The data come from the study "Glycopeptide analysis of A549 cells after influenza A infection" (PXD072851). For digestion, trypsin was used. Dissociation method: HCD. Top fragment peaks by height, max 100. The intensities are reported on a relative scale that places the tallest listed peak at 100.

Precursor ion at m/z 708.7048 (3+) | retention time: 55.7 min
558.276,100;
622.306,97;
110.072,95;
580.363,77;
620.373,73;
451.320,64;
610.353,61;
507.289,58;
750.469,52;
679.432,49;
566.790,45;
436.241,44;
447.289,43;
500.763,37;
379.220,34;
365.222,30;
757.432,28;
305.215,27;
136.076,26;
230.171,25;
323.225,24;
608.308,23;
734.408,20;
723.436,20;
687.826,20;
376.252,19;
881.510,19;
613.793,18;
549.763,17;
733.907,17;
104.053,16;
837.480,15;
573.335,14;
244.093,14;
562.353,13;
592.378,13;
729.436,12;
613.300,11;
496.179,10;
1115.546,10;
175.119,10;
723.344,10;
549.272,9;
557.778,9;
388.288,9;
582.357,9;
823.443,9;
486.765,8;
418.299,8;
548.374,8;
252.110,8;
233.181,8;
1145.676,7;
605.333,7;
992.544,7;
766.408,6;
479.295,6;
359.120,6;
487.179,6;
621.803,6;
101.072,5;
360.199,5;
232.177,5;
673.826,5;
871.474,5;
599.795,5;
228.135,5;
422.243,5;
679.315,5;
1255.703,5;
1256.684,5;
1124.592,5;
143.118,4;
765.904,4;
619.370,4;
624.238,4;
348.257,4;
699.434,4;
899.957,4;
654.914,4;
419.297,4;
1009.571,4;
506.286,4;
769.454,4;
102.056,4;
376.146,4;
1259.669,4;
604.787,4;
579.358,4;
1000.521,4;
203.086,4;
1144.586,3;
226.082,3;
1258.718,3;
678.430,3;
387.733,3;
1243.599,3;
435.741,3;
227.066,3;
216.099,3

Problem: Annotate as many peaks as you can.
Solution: 101.072: imm(Q), 102.056: imm(E), 104.053: imm(M), 110.072: imm(H), 203.086: internal MA, 216.099: internal NE-CO, 226.082: internal NE-H2O, 244.093: internal NE, 252.110: internal HN, 305.215: tag ion, 359.120: internal NED, 379.220: b3++, 436.241: b4++, 451.320: y1+, 479.295: a1+, 487.179: internal NEDQ, 496.179: internal HNED, 500.763: b5++, 507.289: b1+, 549.272: b6-H2O++, 549.763: b6-NH3++, 558.276: b6++, 562.353: y2-H2O+, 580.363: y2+, 592.378: a2+, 613.300: b7-H2O++, 613.793: b7-NH3++, 620.373: b2+, 622.306: b7++, 679.315: b8-NH3++, 679.432: y3+, 687.826: b8++, 723.344: b9++, 729.436: a3+, 750.469: y4+, 757.432: b3+, 871.474: b4+, 881.510: y5+, 992.544: y6-NH3+, 1000.521: b5+, 1009.571: y6+, 1115.546: b6+, 1124.592: y7+, 1243.599: b7+

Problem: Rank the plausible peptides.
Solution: (+304.21)-W(+15.99)LHNEDQMAVEK(+304.21)
Confidence: high
Other candidates: -

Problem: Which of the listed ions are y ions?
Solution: y1, y2, y3, y4, y5, y6 and y7.

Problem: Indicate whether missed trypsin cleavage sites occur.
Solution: No missed sites.

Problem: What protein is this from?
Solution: Transaldolase (TALDO1, P37837, Homo sapiens), residues 296 to 307.